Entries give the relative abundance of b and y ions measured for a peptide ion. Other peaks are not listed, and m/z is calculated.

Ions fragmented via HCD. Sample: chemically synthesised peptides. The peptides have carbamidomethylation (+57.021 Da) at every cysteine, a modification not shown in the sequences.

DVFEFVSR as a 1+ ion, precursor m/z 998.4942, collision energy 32
883.467 (rel. int. 100)[y7] 491.214 (rel. int. 63)[b4] 508.288 (rel. int. 48)[y4] 175.119 (rel. int. 33)[y1] 638.282 (rel. int. 32)[b5] 362.171 (rel. int. 30)[b3] 215.103 (rel. int. 15)[b2] 262.151 (rel. int. 11)[y2] 737.350 (rel. int. 11)[b6] 361.219 (rel. int. 6)[y3]
784.399 (rel. int. 6)[y6] 637.330 (rel. int. 3)[y5]

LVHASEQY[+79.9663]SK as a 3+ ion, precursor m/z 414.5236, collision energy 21
477.174 (rel. int. 100)[y3] 564.740 (rel. int. 37)[y9++] 605.233 (rel. int. 36)[y4] 234.145 (rel. int. 33)[y2] 319.169 (rel. int. 29)[b6++] 515.206 (rel. int. 25)[y8++] 637.330 (rel. int. 25)[b6] 303.120 (rel. int. 16)[y4++] 508.288 (rel. int. 16)[b5] 383.198 (rel. int. 15)[b7++]
765.389 (rel. int. 13)[b7] 350.219 (rel. int. 10)[b3] 421.256 (rel. int. 9)[b4] 504.713 (rel. int. 8)[b8++] 254.648 (rel. int. 7)[b5++] 213.160 (rel. int. 4)[b2] 892.345 (rel. int. 4)[y7] 147.113 (rel. int. 3)[y1] 239.091 (rel. int. 3)[y3++] 734.276 (rel. int. 3)[y5]
367.641 (rel. int. 2)[y5++] 411.157 (rel. int. 2)[y6++] 548.229 (rel. int. 2)[b9++]

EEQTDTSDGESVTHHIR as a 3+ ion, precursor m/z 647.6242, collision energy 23
777.861 (rel. int. 100)[y14++] 727.337 (rel. int. 71)[y13++] 669.823 (rel. int. 58)[y12++] 619.300 (rel. int. 35)[y11++] 841.890 (rel. int. 32)[y15++] 259.092 (rel. int. 13)[b2] 387.151 (rel. int. 6)[b3] 518.270 (rel. int. 6)[y9++] 575.784 (rel. int. 6)[y10++]

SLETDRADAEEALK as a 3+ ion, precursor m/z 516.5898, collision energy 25
674.323 (rel. int. 100)[y12++] 609.802 (rel. int. 23)[y11++] 201.123 (rel. int. 14)[b2] 730.865 (rel. int. 3)[y13++] 559.278 (rel. int. 2)[y10++] 147.113 (rel. int. 1)[y1] 330.166 (rel. int. 1)[b3] 501.764 (rel. int. 1)[y9++] 660.356 (rel. int. 1)[y6]

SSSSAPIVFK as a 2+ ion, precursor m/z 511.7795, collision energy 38
603.386 (rel. int. 100)[y5] 294.181 (rel. int. 81)[y2] 393.250 (rel. int. 69)[y3] 175.071 (rel. int. 57)[b2] 147.113 (rel. int. 39)[y1] 302.197 (rel. int. 28)[y5++] 674.424 (rel. int. 27)[y6] 761.456 (rel. int. 24)[y7] 848.488 (rel. int. 23)[y8] 506.334 (rel. int. 13)[y4]
337.715 (rel. int. 2)[y6++] 935.520 (rel. int. 2)[y9] 262.103 (rel. int. 1)[b3]

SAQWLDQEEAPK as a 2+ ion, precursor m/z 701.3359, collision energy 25
701.346 (rel. int. 100)[y6] 816.373 (rel. int. 89)[y7] 1115.537 (rel. int. 89)[y9] 929.457 (rel. int. 80)[y8] 287.135 (rel. int. 49)[b3] 244.166 (rel. int. 45)[y2] 473.214 (rel. int. 27)[b4] 622.301 (rel. int. 27)[y10++] 159.076 (rel. int. 23)[b2] 315.203 (rel. int. 22)[y3]
586.298 (rel. int. 18)[b5] 147.113 (rel. int. 12)[y1] 573.288 (rel. int. 11)[y5] 1158.506 (rel. int. 9)[b10] 444.245 (rel. int. 8)[y4] 1243.595 (rel. int. 6)[y10] 1087.469 (rel. int. 5)[b9] 558.272 (rel. int. 3)[y9++] 465.232 (rel. int. 2)[y8++]

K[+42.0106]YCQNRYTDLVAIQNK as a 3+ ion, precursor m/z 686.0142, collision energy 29
861.933 (rel. int. 100)[y14++] 636.277 (rel. int. 58)[b9++] 573.336 (rel. int. 41)[y5] 943.465 (rel. int. 41)[y15++] 672.404 (rel. int. 21)[y6] 334.176 (rel. int. 20)[b2] 692.819 (rel. int. 20)[b10++] 261.156 (rel. int. 19)[y2] 781.918 (rel. int. 18)[y13++] 502.298 (rel. int. 17)[y4]
446.708 (rel. int. 14)[b6++] 717.889 (rel. int. 13)[y12++] 900.515 (rel. int. 13)[y8] 389.214 (rel. int. 12)[y3] 785.488 (rel. int. 10)[y7] 494.207 (rel. int. 9)[b3] 742.354 (rel. int. 9)[b11++] 1271.547 (rel. int. 9)[b9] 777.872 (rel. int. 7)[b12++] 1001.563 (rel. int. 7)[y9]
1384.631 (rel. int. 7)[b10] 528.240 (rel. int. 6)[b7++] 578.764 (rel. int. 6)[b8++] 147.113 (rel. int. 5)[y1] 660.867 (rel. int. 5)[y11++] 892.409 (rel. int. 3)[b6] 622.265 (rel. int. 2)[b4] 1055.473 (rel. int. 2)[b7] 336.706 (rel. int. 1)[y6++] 1164.626 (rel. int. 1)[y10]

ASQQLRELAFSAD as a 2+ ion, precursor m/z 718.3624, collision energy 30
997.543 (rel. int. 100)[b9] 159.076 (rel. int. 63)[b2] 1144.611 (rel. int. 57)[b10] 926.505 (rel. int. 44)[b8] 205.082 (rel. int. 43)[y2] 292.114 (rel. int. 31)[y3] 463.756 (rel. int. 25)[b8++] 499.275 (rel. int. 24)[b9++] 813.421 (rel. int. 19)[b7] 1231.643 (rel. int. 18)[b11]
134.045 (rel. int. 15)[y1] 439.182 (rel. int. 14)[y4] 908.447 (rel. int. 11)[y8] 528.278 (rel. int. 10)[b5] 684.379 (rel. int. 10)[b6] 407.214 (rel. int. 8)[b7++] 616.325 (rel. int. 8)[b11++] 1021.531 (rel. int. 8)[y9] 415.194 (rel. int. 6)[b4] 1149.590 (rel. int. 6)[y10]
572.809 (rel. int. 5)[b10++] 510.219 (rel. int. 3)[y5] 287.135 (rel. int. 2)[b3] 342.693 (rel. int. 2)[b6++] 1277.648 (rel. int. 1)[y11]

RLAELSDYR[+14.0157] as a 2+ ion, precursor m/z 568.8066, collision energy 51
189.135 (rel. int. 100)[y1] 352.198 (rel. int. 80)[y2] 470.272 (rel. int. 28)[b4] 341.230 (rel. int. 9)[b3] 785.415 (rel. int. 9)[b7] 670.388 (rel. int. 5)[b6] 270.192 (rel. int. 4)[b2] 583.356 (rel. int. 4)[b5] 554.257 (rel. int. 3)[y4] 867.421 (rel. int. 3)[y7]

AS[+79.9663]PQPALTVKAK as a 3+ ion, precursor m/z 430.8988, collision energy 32
546.361 (rel. int. 100)[y5] 827.535 (rel. int. 77)[y8] 659.445 (rel. int. 57)[y6] 414.271 (rel. int. 56)[y8++] 445.313 (rel. int. 52)[y4] 346.245 (rel. int. 46)[y3] 147.113 (rel. int. 30)[y1] 218.150 (rel. int. 28)[y2] 730.482 (rel. int. 26)[y7] 464.154 (rel. int. 18)[b4]
239.043 (rel. int. 13)[b2] 273.684 (rel. int. 12)[y5++] 537.273 (rel. int. 10)[b10++] 330.226 (rel. int. 6)[y6++] 955.594 (rel. int. 4)[y9] 561.207 (rel. int. 2)[b5]

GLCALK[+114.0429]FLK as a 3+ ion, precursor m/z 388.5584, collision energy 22
497.281 (rel. int. 100)[y7++] 407.265 (rel. int. 24)[y3] 171.113 (rel. int. 23)[b2] 649.403 (rel. int. 23)[y4] 762.487 (rel. int. 21)[y5] 147.113 (rel. int. 20)[y1] 417.266 (rel. int. 13)[y6++] 260.197 (rel. int. 11)[y2] 331.143 (rel. int. 10)[b3] 402.181 (rel. int. 6)[b4]
325.205 (rel. int. 5)[y4++] 381.747 (rel. int. 5)[y5++] 833.524 (rel. int. 4)[y6] 515.265 (rel. int. 3)[b5] 553.823 (rel. int. 2)[y8++] 904.471 (rel. int. 2)[b7]